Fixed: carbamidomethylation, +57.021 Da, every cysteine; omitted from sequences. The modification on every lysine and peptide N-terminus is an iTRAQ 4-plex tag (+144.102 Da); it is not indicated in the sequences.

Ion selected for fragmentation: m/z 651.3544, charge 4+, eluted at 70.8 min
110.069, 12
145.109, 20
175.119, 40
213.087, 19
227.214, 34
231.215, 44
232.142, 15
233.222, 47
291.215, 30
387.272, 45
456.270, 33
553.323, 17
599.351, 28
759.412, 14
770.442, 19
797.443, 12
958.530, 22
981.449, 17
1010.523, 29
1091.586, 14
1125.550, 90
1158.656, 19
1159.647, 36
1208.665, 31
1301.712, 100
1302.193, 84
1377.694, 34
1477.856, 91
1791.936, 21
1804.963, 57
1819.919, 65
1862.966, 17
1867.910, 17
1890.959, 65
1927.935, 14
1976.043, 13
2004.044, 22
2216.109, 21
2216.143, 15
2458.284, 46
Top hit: ATRPPMPDDLRPQAEALPDLVR
Posterior probability: 90%
Mods: only the fixed ones | Elemental formula: C110[13C]3H188N33[15N]O34S | Theoretical neutral mass: 2601.3819 Da | Bonds covered: 9 of 21 | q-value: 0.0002 | Stretches of unproven order: A1-M6, P7-D8, L10-R11, P12-E15, P18-D19, L20-V21
Labelled peaks: 145.109 is tag ion; 175.119 is y1; 213.087 is internal-PD; 387.272 is y3; 456.270 is b3-NH3; 553.323 is b4-NH3; 599.351 is y5; 1010.523 is b8; 1125.550 is b9; 1208.665 is y11; 1377.694 is b11-NH3; 1477.856 is y13; 1791.936 is a15; 1804.963 is y16; 1819.919 is b15; 1862.966 is a16; 1890.959 is b16; 1976.043 is a17; 2004.044 is b17; 2216.109 is b19

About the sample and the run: The material is from Neisseria gonorrhoeae. The proteins had been digested by trypsin. The measurements were made on Q Exactive.